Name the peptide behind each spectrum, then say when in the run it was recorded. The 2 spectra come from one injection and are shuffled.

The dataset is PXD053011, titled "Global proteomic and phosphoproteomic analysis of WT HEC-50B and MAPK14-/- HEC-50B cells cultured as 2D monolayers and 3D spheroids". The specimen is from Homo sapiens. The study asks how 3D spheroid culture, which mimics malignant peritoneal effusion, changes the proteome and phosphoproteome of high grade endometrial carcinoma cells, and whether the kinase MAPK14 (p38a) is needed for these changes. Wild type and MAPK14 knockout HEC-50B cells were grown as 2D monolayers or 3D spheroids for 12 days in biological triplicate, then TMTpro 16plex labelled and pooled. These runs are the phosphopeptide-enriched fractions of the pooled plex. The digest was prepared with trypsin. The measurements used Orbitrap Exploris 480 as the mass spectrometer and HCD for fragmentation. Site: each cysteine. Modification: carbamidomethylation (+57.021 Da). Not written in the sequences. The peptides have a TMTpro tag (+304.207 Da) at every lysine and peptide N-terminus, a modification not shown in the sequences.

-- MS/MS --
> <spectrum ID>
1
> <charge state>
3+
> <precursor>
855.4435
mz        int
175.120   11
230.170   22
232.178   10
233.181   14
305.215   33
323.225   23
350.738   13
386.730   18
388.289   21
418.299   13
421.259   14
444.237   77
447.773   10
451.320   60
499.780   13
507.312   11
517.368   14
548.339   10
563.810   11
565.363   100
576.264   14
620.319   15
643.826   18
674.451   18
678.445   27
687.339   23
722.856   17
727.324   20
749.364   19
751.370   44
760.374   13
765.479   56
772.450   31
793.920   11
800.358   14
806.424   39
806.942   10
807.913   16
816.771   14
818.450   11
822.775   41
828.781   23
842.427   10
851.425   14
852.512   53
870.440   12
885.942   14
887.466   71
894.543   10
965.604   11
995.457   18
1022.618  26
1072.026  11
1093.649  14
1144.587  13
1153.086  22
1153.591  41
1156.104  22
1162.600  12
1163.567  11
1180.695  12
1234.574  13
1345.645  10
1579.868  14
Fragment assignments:
451.320 → y1 +K
565.363 → y2 +N
678.445 → y3 +I
765.479 → y4 +S
852.512 → y5 +S
965.604 → y6 +L
1022.618 → y7 +G
1093.649 → y8 +A
1180.695 → y9 +S
1579.868 → y13
995.457 → y16++ +ENS(ph)
818.450 → b4
800.358 → b12++
548.339 → y2-NH3
887.466 → b5-H3PO4
444.237 → b5-H3PO4++
576.264 → b7-H2O++
643.826 → b9-H3PO4++
687.339 → b10-H3PO4++
727.324 → b10-H2O++
722.856 → b11-H3PO4++
751.370 → b12-H3PO4++
807.913 → b13-H3PO4++
851.425 → b14-H3PO4++
822.775 → prec-H3PO4+++
305.215 → intact tag
Peptide call: NRENS(ph)PSSQSAGLSSINK
Reliability: fairly high
Not ruled out: n/a
Recorded at 41.9 min

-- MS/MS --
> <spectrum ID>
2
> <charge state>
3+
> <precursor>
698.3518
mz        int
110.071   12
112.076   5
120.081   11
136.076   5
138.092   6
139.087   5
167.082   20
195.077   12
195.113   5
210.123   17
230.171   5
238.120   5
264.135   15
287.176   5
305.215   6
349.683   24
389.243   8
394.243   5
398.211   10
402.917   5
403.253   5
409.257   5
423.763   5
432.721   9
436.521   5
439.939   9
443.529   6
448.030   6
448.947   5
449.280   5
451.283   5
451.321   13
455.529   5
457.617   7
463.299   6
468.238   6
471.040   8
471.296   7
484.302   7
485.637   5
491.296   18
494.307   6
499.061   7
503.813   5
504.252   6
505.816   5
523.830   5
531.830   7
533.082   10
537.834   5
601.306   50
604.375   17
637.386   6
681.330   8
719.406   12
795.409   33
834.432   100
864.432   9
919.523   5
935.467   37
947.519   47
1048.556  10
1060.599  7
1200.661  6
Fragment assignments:
504.252 → y6
601.306 → y7 +P
349.683 → y8++ +P
795.409 → y9 +P
398.211 → y9++
491.296 → b1 +W
604.375 → b2 +L
719.406 → b3 +D
834.432 → b4 +D
947.519 → b5 +L
1060.599 → b6 +L
681.330 → y8-NH3
864.432 → y10-H3PO4
432.721 → y10-H3PO4++
935.467 → y11-H3PO4
468.238 → y11-H3PO4++
1048.556 → y12-H3PO4
1200.661 → b8-H3PO4
463.299 → a1
919.523 → a5
195.113 → internal PP
305.215 → intact tag
Peptide call: WLDDLLAS(ph)PPPSGGGAR
Reliability: high
Not ruled out: n/a
Recorded at 79.9 min